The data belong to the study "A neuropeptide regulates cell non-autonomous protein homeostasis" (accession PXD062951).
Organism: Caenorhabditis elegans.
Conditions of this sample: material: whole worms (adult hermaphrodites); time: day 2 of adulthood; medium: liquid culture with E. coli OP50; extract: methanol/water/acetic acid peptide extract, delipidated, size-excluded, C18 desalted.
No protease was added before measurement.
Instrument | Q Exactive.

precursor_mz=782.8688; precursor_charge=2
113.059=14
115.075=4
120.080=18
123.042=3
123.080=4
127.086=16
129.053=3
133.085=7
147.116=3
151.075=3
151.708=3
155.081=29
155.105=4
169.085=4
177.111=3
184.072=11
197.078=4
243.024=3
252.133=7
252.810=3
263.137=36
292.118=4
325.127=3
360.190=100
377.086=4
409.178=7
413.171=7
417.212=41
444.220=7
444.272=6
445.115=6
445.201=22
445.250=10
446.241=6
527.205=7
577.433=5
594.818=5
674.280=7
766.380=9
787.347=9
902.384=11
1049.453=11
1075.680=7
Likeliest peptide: NPEADFLDFVGPPF, 0.99
Modifications: none
Elemental formula: C75H101N15O22
Precursor error: -1.0 ppm
Matched intensity: 60%
Bonds covered: 7 of 13
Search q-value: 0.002
Measured neutral mass: 1563.723 Da
Ions assigned:
120.080 imm F
127.086 int(GP-CO)
155.081 int(GP)
252.133 int(GPP)
263.137 y2
360.190 y3
417.212 y4
527.205 b5
674.280 b6
902.384 b8
1049.453 b9